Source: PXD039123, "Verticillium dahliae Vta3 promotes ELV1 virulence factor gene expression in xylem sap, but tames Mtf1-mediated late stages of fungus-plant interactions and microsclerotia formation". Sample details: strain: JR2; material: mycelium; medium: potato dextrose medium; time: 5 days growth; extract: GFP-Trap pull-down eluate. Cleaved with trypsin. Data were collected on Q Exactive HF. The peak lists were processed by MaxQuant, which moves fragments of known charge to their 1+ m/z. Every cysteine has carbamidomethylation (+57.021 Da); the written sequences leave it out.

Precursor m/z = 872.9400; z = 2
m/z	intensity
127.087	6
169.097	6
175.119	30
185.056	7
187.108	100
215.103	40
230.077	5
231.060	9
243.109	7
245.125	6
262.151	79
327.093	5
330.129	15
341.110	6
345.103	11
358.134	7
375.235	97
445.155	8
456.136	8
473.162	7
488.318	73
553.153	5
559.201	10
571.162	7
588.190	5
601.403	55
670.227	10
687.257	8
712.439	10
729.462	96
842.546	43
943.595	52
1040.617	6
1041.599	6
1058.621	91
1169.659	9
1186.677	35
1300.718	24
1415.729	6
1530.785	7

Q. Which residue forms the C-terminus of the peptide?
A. Arginine, written R.

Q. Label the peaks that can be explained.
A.
  175.119 y1 +R
  262.151 y2 +S
  375.235 y3 +L
  488.318 y4 +L
  601.403 y5 +L
  729.462 y6 +Q
  842.546 y7 +I
  943.595 y8 +T
  1058.621 y9 +D
  1186.677 y10 +Q
  1300.718 y11 +N
  1530.785 y13 +DD
  215.103 b2 +DV
  330.129 b3 +D
  445.155 b4 +D
  559.201 b5 +N
  687.257 b6 +Q
  245.125 y2-NH3
  712.439 y6-NH3
  1040.617 y9-H2O
  1041.599 y9-NH3
  1169.659 y10-NH3
  670.227 b6-NH3
  187.108 a2
  230.077 DN internal
  231.060 DD internal
  243.109 NQ internal
  345.103 DDN internal
  358.134 DNQ internal
  473.162 DDNQ internal

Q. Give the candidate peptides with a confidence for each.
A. DVDDNQDTIQLLLSR
P(correct): 0.99
Alternative assignments: none

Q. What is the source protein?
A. Importin N-terminal domain-containing protein (BJF96_g2460, A0A2J8DBR6), residues 255 to 269.

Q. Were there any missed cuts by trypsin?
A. No missed sites.

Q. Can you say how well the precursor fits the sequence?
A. Expected m/z 872.9392; deviation +0.9 ppm.